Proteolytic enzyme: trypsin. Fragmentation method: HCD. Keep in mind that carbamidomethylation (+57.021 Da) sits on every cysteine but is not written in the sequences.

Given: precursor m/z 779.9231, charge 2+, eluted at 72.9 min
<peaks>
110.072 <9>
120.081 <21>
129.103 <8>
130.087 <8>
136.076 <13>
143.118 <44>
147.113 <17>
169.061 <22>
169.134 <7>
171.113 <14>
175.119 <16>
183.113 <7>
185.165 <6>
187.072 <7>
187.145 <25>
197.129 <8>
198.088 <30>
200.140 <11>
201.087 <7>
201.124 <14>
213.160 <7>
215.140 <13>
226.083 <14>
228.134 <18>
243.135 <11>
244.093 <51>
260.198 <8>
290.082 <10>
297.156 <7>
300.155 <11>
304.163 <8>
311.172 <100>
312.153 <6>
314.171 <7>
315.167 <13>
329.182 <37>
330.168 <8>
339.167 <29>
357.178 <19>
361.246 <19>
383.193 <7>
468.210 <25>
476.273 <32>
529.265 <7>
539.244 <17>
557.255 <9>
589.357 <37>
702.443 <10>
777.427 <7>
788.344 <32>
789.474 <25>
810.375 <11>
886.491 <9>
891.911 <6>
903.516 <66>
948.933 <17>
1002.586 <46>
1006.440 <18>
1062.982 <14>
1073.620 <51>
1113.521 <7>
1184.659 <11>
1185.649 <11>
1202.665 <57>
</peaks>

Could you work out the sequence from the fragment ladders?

The precursor is at m/z 779.9231, its charge is 2+, and its neutral mass is 1557.832 Da.

The y ions, taken from the C-terminus, build up from water plus a proton (19.018):
y1 147.113: +128.095 = K
y2 260.198: +113.085 = L/I
y3 361.246: +101.048 = T
y4 476.273: +115.027 = D
y5 589.357: +113.084 = L/I
y6 702.443: +113.086 = L/I
y7 789.474: +87.031 = S
y8 903.516: +114.042 = N
y9 1002.586: +99.070 = V
y10 1073.620: +71.034 = A
y11 1202.665: +129.045 = E
The last y ion falls 356.17 short of MH+, which corresponds to a gap of unknown composition

For the b series, read from the N-terminus and start from a proton (1.007):
b 187.072: +186.065 = a gap that may be W, or A + D, or E + G (this step gives no order)
b 244.093: +57.021 = G
b 357.178: +113.085 = L/I
b 557.255: +200.077 = a gap that may be A + E (this step gives no order)

These singly charged ions give only part of the sequence: [gap 186.065]GLEAVNSLLDTLK. I and L are not distinguished.

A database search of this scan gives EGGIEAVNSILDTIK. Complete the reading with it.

- EG: calculated 186.064, observed 186.065
Peptide mass: 1557.825 Da (calculated).

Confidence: 0.99
Marked peaks: y1-H2O at 129.10; y1-NH3 at 130.09; GI-CO internal at 143.12; y1 at 147.11; b2-H2O at 169.06; GI internal at 171.11; SI-H2O internal at 183.11; b2 at 187.07; TI-CO internal at 187.15; TI-H2O internal at 197.13; EA internal at 201.09; SI internal at 201.12; TI internal at 215.14; b3-H2O at 226.08; GGI internal at 228.13; IE internal at 243.14; b3 at 244.09; y2 at 260.20; NSI-H2O internal at 297.16; GIE internal at 300.16; LDT-H2O internal at 312.15; IEA internal at 314.17; NSI internal at 315.17; a4 at 329.18; LDT internal at 330.17; b4-H2O at 339.17; b4 at 357.18; y3 at 361.25; b5-H2O at 468.21; y4 at 476.27; a6 at 529.27; b6-H2O at 539.24; b6 at 557.26; y5 at 589.36; y6 at 702.44; y7 at 789.47; y8-NH3 at 886.49; y8 at 903.52; y9 at 1002.59; y10 at 1073.62; y11-H2O at 1184.66; y11-NH3 at 1185.65; y11 at 1202.67